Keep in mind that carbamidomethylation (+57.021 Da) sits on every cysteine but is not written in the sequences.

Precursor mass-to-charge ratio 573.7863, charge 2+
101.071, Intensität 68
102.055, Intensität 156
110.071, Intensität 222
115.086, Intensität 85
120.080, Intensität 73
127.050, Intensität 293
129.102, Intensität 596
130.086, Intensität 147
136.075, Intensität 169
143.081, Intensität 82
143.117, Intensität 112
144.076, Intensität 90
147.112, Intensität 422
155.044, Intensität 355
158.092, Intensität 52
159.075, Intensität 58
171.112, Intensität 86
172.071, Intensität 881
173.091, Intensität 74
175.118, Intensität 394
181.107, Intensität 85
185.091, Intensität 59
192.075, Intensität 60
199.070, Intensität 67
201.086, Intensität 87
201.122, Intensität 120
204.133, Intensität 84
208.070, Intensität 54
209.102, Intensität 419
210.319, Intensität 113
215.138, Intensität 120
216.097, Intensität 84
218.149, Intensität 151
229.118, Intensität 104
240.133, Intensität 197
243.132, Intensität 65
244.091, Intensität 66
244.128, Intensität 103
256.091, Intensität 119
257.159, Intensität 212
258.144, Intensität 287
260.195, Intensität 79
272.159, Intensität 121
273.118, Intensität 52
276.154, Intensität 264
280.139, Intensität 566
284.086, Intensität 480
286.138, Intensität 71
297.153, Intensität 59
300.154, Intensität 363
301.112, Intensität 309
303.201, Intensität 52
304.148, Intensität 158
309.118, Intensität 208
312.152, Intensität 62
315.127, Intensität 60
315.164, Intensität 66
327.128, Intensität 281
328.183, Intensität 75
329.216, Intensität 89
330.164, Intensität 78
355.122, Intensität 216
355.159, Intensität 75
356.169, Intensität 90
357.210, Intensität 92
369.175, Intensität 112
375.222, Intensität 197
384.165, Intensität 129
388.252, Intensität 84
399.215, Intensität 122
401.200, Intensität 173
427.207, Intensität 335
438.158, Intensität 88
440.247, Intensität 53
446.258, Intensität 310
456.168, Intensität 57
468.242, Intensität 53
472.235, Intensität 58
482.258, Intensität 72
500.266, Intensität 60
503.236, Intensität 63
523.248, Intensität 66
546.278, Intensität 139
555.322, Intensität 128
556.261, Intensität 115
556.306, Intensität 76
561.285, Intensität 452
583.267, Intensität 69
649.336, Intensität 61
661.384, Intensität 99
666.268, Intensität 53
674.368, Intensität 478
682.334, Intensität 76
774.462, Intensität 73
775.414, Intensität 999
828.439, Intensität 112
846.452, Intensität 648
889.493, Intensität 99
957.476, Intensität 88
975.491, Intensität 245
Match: GNEATLDAVEK, 0.99
Modifications: none
Chemical formula: C47H79N13O20
Theoretical neutral mass: 1145.5564 Da
Backbone bonds with an ion: 9 of 10
Protein: Aminopeptidase (LOC116307796, A0A6P8J852)
Position in protein: 752-762
Specificity: one end was not made by the enzyme
Ions assigned: imm E (102.055) | y1-H2O+ (129.102) | y1-NH3+ (130.086) | internal-AV-CO (143.117) | a2+ (144.076) | y1+ (147.112) | b2-NH3+ (155.044) | internal-AV (171.112) | b2+ (172.071) | internal-AT (173.091) | internal-EA (201.086) | internal-LD-CO (201.122) | internal-TL (215.138) | internal-NE-CO (216.097) | internal-LD (229.118) | internal-NE (244.091) | y2-H2O+ (258.144) | a3+ (273.118) | y2+ (276.154) | b3-NH3+ (284.086) | internal-DAV (286.138) | internal-LDA (300.154) | b3+ (301.112) | internal-TLD-H2O (312.152) | internal-NEA (315.127) | internal-TLD (330.164) | b4-NH3+ (355.122) | y3-H2O+ (357.210) | y3+ (375.222) | internal-ATLD (401.200) | y4+ (446.258) | b5-NH3+ (456.168) | y5+ (561.285) | y6+ (674.368) | y7+ (775.414) | y8-H2O+ (828.439) | y8+ (846.452) | y9-H2O+ (957.476) | y9+ (975.491)

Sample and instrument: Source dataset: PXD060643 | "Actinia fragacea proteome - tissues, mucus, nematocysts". The sample comes from Actinia fragacea. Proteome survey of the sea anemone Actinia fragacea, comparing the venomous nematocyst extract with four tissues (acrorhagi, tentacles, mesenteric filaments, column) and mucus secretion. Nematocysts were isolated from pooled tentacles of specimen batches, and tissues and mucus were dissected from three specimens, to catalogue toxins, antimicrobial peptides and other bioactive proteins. Conditions of this sample: extract: SDT buffer protein extract, trypsin digest. Digestion was done with trypsin. Acquisition was done on Q Exactive HF.